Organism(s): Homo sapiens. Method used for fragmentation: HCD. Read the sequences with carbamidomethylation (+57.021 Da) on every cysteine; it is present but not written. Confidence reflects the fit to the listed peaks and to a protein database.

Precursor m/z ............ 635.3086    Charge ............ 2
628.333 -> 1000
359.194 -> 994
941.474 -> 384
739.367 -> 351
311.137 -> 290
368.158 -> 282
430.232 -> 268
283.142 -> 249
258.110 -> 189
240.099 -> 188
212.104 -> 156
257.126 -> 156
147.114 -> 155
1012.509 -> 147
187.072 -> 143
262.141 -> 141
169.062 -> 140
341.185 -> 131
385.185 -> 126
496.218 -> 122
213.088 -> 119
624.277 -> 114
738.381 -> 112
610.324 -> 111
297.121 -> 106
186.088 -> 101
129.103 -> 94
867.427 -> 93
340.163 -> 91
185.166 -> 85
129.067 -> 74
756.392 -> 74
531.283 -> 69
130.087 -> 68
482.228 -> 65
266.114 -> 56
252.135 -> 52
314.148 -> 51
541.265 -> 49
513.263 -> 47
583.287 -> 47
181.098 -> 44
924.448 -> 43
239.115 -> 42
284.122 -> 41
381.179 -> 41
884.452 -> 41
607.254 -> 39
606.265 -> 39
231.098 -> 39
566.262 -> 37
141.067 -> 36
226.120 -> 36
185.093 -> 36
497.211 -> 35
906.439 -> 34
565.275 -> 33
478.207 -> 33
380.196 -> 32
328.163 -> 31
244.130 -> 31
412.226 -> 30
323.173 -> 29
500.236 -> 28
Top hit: EGAAGQQPTAPDK
Match probability: 99%
Mods: none
Mass error: +2.3 ppm
Source protein: Sodium-dependent phosphate transport protein 2B (SLC34A2, O95436)
Protein positions: 19-31
Protein's organism: Homo sapiens
Order not shown by the fragments: E1-G2
Peak assignments: int. GA 129.067 | y1-H2O 129.103 | y1-NH3 130.087 | y1 147.114 | b2-H2O 169.062 | int. PD-CO 185.093 | int. GQ 186.088 | b2 187.072 | int. PD 213.088 | int. QP 226.120 | b3-H2O 240.099 | y2-H2O 244.130 | int. QQ 257.126 | b3 258.110 | y2 262.141 | b4-H2O 311.137 | int. GQQ 314.148 | int. AAGQ 328.163 | y3-H2O 341.185 | y3 359.194 | b5-H2O 368.158 | int. AGQQ 385.185 | y4-H2O 412.226 | y4 430.232 | int. PTAPD 482.228 | b6-H2O 496.218 | y5 531.283 | y6-H2O 610.324 | b7-H2O 624.277 | y6 628.333 | y7-H2O 738.381 | y7-NH3 739.367 | y7 756.392 | y8-NH3 867.427 | y8 884.452 | y9-NH3 924.448 | y9 941.474 | y10 1012.509